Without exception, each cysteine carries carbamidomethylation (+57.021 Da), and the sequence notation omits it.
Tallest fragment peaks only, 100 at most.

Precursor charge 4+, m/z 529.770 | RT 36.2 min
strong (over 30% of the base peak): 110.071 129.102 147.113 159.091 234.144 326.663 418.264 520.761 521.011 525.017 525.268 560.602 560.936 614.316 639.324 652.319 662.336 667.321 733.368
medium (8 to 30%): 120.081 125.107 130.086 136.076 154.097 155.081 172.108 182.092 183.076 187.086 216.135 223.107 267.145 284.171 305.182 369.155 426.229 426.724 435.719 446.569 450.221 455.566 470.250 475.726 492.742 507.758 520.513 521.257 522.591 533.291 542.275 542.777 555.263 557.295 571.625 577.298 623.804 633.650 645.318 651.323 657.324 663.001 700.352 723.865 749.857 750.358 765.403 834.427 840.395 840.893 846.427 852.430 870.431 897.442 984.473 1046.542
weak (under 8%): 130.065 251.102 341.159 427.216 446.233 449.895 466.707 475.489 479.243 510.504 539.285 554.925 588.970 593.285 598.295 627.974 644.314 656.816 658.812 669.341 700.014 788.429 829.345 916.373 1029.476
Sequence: [Acetyl]-QAWNKLSYVNHAEDLASK, weak / QAWNK[Acetyl]LSYVNHAEDLASK, very weak
Organism: Homo sapiens
Observed mass: 2115.051 Da
Fragment annotation for the first candidate:
147.113 y1
234.144 y2
305.182 y3
418.264 y4
533.291 y5
267.145 y5²⁺
662.336 y6
733.368 y7
984.473 y9
492.742 y9²⁺
542.275 y10²⁺
667.321 y12²⁺
723.865 y13²⁺
870.431 b7
435.719 b7²⁺
623.804 b10²⁺
657.324 b17³⁺
129.102 y1-H2O
130.086 y1-NH3
216.135 y2-H2O
644.314 y6-H2O
645.318 y6-NH3
658.812 y12-NH3²⁺
652.319 b5-H2O
326.663 b5-H2O²⁺
765.403 b6-H2O
852.430 b7-H2O
426.724 b7-H2O²⁺
427.216 b7-NH3²⁺
840.893 b14-H2O²⁺
897.442 b15-H2O²⁺
525.268 prec-H2O⁴⁺
223.107 internal SY-CO
251.102 internal SY
110.071 imm(H)
136.076 imm(Y)
159.091 imm(W)
542.777 y10²⁺ iso1

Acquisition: Derived from Homo sapiens. Proteins were cut into peptides with trypsin. Fragmentation | HCD.